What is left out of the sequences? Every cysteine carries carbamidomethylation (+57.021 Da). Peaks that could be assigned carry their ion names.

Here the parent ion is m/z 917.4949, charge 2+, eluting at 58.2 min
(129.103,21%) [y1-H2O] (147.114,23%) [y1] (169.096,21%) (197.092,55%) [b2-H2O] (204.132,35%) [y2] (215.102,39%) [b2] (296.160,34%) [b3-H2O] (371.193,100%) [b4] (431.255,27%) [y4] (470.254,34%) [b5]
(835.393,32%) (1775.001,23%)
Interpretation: [Acetyl]-ATVGVVGNEQHGLVNLGK
Reliability: 0.40
Observed mass: 1832.975 Da

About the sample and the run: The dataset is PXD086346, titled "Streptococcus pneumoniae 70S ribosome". This one is from Streptococcus pneumoniae TIGR4. Conditions of this sample: strain: TIGR4; material: purified 70S ribosome; extract: in-gel trypsin digest, three gel slices. The sample was digested using trypsin. These spectra were measured on Q Exactive HF.